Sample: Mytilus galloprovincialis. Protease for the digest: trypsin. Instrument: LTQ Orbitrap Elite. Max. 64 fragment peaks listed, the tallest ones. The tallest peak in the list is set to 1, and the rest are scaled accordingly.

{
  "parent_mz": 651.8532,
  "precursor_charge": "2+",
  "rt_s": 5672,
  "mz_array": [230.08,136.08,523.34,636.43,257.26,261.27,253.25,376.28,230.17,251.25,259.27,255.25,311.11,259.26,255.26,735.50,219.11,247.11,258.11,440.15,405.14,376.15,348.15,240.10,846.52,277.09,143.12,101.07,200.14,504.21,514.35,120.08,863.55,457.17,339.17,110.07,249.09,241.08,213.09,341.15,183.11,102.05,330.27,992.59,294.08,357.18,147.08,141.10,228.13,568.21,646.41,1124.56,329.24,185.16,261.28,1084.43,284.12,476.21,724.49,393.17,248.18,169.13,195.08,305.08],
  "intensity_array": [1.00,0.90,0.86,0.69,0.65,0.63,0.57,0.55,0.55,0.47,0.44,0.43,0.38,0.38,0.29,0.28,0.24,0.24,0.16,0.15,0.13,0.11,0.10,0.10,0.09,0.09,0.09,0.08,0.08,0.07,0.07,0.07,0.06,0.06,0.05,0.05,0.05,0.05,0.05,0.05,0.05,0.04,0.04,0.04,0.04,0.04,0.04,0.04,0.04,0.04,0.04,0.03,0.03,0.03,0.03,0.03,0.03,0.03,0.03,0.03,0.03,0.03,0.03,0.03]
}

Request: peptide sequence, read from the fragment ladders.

The precursor ion at m/z 651.8532 carries charge 2+, so its neutral mass is 1301.692 Da.

Stepping through the y ions from the C-terminus, beginning from water plus a proton (19.018):
y1 376.28: +357.26 = K(+229.16)
y2 523.34: +147.06 = F
y3 636.43: +113.09 = L/I
y4 735.50: +99.07 = V
y5 863.55: +128.05 = Q
y6 992.59: +129.04 = E
Step from the last y ion to MH+: 310.11 = a gap (could be M(+15.99) + Y, in either order)

Take a proton (1.007) as the start and read the b series from the N-terminus:
b2 311.11: +310.10 = a gap (could be M(+15.99) + Y, in either order)
b3 440.15: +129.04 = E
b4 568.21: +128.06 = Q

That gives (310.10 Da)EQVLFK(+229.16); these steps do not settle the rest. Each L may be isoleucine.

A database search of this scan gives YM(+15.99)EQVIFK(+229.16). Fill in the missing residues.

- YM(+15.99): calculated 310.099, observed 310.10
The peptide's calculated mass is 1301.689 Da.

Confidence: firm, 99%
Peak labels:
- y1, 376.28
- y2, 523.34
- y3, 636.43
- y4, 735.50
- y5, 863.55
- y6, 992.59
- b2, 311.11
- b3, 440.15
- b4, 568.21
- y5-NH3, 846.52
- b2-CH4SO, 247.11
- b3-CH4SO, 376.15
- b4-CH4SO, 504.21
- internal EQV-H2O, 339.17
- internal EQV, 357.18
- internal M(+15.99)EQ, 405.14
- immonium Q, 101.07
- immonium E, 102.05
- immonium F, 120.08
- immonium Y, 136.08
- whole tag, 230.17